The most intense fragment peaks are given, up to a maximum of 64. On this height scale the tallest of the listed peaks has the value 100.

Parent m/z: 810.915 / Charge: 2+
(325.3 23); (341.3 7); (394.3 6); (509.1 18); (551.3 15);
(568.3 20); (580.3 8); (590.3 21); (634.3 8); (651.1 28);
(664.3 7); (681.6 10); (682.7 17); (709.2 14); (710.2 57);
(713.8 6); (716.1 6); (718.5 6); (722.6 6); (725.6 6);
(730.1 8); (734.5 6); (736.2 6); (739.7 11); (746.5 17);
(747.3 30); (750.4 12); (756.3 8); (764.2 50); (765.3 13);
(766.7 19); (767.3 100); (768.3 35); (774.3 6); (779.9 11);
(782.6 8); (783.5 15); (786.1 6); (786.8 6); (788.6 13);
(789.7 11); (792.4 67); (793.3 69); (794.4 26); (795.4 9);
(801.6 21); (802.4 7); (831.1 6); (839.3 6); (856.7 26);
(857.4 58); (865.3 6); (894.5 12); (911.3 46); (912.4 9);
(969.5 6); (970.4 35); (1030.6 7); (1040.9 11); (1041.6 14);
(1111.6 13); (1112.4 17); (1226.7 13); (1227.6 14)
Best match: unknown
Observed mass: 1619.815 Da

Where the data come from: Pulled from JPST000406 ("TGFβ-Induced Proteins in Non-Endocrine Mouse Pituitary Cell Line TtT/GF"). In terms of species, the sample is from Mus musculus. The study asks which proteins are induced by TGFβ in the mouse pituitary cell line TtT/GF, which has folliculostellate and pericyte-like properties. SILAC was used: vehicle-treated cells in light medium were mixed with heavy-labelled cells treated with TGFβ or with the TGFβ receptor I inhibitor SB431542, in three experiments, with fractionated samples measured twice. The sample: strain: TtT/GF; material: cultured cells; silac mix: vehicle (light) and TGFβ (heavy); fraction: fraction 16. The sample was digested using trypsin. Tandem mass spectra were obtained on LTQ Orbitrap. Fragments were measured at unit resolution, so match them within 0.5 m/z.